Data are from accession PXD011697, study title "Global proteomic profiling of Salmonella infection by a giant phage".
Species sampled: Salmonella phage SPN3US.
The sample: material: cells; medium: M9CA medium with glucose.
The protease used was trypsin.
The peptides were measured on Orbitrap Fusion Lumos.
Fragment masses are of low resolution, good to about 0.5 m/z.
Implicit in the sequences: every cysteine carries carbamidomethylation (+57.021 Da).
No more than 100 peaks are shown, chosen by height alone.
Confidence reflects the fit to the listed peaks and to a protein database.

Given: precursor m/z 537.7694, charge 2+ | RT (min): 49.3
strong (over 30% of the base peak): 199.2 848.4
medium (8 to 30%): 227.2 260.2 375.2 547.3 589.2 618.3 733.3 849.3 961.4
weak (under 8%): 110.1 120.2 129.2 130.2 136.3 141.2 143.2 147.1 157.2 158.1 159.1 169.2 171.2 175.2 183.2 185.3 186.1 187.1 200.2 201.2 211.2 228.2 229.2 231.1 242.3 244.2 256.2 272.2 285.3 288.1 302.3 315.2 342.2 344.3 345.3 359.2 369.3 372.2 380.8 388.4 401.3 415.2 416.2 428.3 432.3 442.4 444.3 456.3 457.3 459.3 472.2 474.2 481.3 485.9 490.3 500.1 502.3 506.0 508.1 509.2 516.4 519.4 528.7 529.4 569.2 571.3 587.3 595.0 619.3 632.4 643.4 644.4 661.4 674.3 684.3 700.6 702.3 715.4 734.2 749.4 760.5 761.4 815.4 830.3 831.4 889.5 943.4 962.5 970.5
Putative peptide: LLDDAGDDLK [firm]
Modifications: none; Chemical formula: C45H75N11O19; Monoisotopic mass: 1073.5241 Da; Precursor error: +0.2 ppm; Intensity explained: 64%; Taxon: Salmonella phage; Precursor neutral mass: 1073.524 Da
Assignments: 147.1 y1+ | 260.2 y2+ | 375.2 y3+ | 490.3 y4+ | 547.3 y5+ | 618.3 y6+ | 733.3 y7+ | 848.4 y8+ | 961.4 y9+ | 227.2 b2+ | 342.2 b3+ | 129.2 y1-H2O+ | 242.3 y2-H2O+ | 830.3 y8-H2O+ | 199.2 a2+ | 619.3 y6+ isotope | 734.2 y7+ isotope | 849.3 y8+ isotope | 962.5 y9+ isotope